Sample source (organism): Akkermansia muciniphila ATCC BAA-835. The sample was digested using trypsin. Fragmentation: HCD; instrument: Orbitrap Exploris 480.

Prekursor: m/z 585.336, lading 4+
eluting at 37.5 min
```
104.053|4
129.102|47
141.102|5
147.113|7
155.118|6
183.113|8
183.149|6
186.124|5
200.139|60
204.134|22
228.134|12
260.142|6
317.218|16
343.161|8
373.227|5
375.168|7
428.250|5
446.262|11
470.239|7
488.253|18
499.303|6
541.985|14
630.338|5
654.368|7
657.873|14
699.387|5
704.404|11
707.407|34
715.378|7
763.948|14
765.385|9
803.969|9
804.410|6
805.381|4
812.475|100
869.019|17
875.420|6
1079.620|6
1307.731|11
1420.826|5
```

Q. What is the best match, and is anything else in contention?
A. NIDMKIPLVVRLEGTNVEIGK (firm)

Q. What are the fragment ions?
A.
104.05 → immonium M
129.10 → y1-H2O
147.11 → y1
186.12 → y2-H2O
200.14 → a2
204.13 → y2
228.13 → b2
260.14 → internal-MK
317.22 → y3
343.16 → b3
373.23 → internal-MKI
375.17 → internal-DMK
428.25 → y4-H2O
446.26 → y4
488.25 → internal-IDMK
541.99 → y15^3+
657.87 → y12^2+
704.40 → y19^3+
707.41 → y13^2+
715.38 → b6
763.95 → y14^2+
803.97 → y15-NH3^2+
812.48 → y15^2+
869.02 → y16^2+